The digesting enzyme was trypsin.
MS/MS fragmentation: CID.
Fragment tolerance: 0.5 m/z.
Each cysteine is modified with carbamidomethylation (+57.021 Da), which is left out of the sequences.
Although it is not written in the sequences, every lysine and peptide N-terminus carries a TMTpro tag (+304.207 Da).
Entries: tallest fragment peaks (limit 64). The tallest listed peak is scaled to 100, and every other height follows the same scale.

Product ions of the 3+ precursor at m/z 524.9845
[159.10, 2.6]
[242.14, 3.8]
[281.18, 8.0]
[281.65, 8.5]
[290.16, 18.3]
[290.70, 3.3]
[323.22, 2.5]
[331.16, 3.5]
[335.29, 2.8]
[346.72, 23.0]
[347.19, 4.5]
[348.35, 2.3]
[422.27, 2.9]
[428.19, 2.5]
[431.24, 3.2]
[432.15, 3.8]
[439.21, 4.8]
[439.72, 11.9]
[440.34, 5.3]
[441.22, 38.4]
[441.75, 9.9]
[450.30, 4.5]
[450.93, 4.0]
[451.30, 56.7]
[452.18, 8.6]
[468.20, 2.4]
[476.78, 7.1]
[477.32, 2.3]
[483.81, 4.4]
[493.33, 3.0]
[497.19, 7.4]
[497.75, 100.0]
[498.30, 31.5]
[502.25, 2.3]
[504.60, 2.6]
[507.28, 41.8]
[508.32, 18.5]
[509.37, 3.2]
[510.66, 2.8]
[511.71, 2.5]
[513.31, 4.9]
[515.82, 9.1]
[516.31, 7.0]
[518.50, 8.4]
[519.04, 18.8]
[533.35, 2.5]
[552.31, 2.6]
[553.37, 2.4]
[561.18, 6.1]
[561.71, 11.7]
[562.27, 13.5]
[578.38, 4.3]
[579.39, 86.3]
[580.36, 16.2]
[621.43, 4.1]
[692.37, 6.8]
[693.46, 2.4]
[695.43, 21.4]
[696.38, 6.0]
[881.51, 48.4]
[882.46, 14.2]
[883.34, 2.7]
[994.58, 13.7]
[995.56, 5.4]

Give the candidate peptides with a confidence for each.
NLYWIQK, probability 98%

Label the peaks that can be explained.
ion	m/z
y1	451.30
y2	579.39
y2^2	290.16
y3^2	346.72
y4^2	439.72
b3	695.43
b4	881.51
b4^2	441.22
b5	994.58
b5^2	497.75
b6^2	561.71
p-H2O^3	519.04
imm(W)	159.10
y1 13C	452.18
y2 13C	580.36
b3 13C	696.38
b4 13C	882.46
b5 13C	995.56

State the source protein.
N-acetyltaurine hydrolase (PTER, Q96BW5), residues 56 to 62.